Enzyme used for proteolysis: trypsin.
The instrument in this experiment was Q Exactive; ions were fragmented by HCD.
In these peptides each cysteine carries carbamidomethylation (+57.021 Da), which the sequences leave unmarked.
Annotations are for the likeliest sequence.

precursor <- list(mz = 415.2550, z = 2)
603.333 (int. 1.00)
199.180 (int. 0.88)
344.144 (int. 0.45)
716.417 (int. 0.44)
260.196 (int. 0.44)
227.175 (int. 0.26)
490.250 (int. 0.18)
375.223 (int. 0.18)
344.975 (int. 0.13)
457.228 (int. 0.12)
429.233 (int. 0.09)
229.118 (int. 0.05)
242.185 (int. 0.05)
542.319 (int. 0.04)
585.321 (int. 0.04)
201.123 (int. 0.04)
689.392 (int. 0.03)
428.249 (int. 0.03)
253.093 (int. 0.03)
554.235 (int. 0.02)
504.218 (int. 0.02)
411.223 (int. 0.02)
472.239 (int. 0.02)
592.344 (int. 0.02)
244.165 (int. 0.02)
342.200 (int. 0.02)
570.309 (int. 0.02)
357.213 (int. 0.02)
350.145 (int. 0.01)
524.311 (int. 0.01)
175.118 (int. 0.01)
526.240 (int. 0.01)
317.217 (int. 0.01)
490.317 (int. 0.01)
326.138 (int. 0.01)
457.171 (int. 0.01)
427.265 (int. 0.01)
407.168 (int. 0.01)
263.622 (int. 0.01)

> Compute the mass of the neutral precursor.
In daltons, 828.495, from (m/z − 1.00728) × 2.

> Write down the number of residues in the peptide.
Its length is 7 residues.

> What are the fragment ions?
260.196  y2 +LK
375.223  y3 +D
490.250  y4 +D
603.333  y5 +L
716.417  y6 +L
227.175  b2 +LL
570.309  b5 +LDD
242.185  y2-H2O
357.213  y3-H2O
472.239  y4-H2O
585.321  y5-H2O
199.180  a2
542.319  a5
201.123  LD-CO internal
229.118  LD internal
342.200  LLD internal
344.144  LDD internal
457.228  LLDD internal

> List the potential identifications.
LLLDDLK (confidence 95%)
Probably co-isolated: GPDHFPFQGIK (3+), giving y3 317.217, b4 407.168, b5 554.235, y5 592.344, y6 689.392